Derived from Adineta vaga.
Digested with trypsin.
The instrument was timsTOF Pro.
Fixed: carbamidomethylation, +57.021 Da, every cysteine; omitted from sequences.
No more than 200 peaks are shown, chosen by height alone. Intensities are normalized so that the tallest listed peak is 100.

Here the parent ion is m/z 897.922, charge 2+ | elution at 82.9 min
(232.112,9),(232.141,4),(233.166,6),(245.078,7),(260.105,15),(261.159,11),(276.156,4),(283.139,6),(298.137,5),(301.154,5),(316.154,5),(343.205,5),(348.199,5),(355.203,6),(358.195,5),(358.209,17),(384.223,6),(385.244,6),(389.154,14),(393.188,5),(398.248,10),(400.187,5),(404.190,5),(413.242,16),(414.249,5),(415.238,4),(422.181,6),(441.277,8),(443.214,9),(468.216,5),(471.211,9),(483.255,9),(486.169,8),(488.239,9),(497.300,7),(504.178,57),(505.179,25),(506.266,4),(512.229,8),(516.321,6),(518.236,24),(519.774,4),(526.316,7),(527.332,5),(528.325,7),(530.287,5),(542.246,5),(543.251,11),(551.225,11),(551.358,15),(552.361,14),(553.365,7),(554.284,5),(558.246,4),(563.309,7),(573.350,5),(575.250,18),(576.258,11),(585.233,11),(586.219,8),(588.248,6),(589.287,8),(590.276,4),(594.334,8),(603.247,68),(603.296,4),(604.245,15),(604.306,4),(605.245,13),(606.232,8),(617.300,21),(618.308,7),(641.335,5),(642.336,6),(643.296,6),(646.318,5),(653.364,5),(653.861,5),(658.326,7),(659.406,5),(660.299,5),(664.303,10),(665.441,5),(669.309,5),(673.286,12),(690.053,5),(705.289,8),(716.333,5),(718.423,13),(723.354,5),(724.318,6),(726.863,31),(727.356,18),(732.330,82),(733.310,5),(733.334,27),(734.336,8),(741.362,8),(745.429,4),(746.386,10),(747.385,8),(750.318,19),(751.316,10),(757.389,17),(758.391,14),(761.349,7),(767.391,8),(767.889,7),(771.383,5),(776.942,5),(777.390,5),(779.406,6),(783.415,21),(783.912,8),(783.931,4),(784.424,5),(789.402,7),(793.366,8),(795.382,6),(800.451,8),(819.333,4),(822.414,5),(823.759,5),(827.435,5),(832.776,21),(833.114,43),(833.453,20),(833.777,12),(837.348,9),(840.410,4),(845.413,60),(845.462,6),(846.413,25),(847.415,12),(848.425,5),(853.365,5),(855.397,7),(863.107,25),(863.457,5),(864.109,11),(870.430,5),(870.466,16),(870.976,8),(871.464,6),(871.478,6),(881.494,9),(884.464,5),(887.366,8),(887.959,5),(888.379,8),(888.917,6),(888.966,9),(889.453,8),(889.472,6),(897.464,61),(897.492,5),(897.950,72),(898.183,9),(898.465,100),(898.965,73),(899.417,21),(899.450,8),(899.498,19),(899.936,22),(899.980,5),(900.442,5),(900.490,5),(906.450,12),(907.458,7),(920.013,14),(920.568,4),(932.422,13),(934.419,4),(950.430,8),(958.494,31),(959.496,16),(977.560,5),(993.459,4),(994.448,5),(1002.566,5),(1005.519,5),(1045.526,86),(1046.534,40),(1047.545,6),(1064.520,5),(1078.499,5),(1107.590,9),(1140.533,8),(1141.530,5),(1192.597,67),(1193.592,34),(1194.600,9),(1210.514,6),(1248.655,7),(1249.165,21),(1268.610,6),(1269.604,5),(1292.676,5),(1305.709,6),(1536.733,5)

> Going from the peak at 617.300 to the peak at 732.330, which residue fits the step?
Here the gap is 115.030, a match for aspartate (D) with its residue mass of 115.027.

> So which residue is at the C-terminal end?
Arginine (R).

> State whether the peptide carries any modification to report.
None.

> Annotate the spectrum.
232.11 = a(2); 245.08 = int. ED; 260.11 = b(2); 389.15 = b(3); 404.19 = y(3); 443.21 = int. VEDV; 486.17 = b(4)-H2O; 504.18 = b(4); 505.18 = b(4) isotope; 518.24 = y(4); 575.25 = a(5); 576.26 = a(5) isotope; 585.23 = b(5)-H2O; 603.25 = b(5); 604.25 = b(5) isotope; 617.30 = y(5); 618.31 = y(5) isotope; 732.33 = y(6); 733.33 = y(6) isotope; 734.34 = y(6) 2nd isotope; 750.32 = b(6); 751.32 = b(6) isotope; 819.33 = b(7)-H2O; 837.35 = b(7); 845.41 = y(7); 846.41 = y(7) isotope; 847.42 = y(7) 2nd isotope; 848.43 = y(7) 3rd isotope; 888.92 = parent-H2O++; 932.42 = b(8)-H2O; 950.43 = b(8); 958.49 = y(8); 959.50 = y(8) isotope; 1045.53 = y(9); 1046.53 = y(9) isotope; 1047.55 = y(9) 2nd isotope; 1192.60 = y(10); 1193.59 = y(10) isotope; 1194.60 = y(10) 2nd isotope

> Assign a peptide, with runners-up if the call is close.
CVEDVFSLIDVNNDR
Est. probability: 0.99
Likely co-fragmented peptide: IVEALQFSELLESCR [z=2] - 413.24 = b(4); 422.18 = y(3); 551.23 = y(4); 777.39 = y(6); 1140.53 = y(9)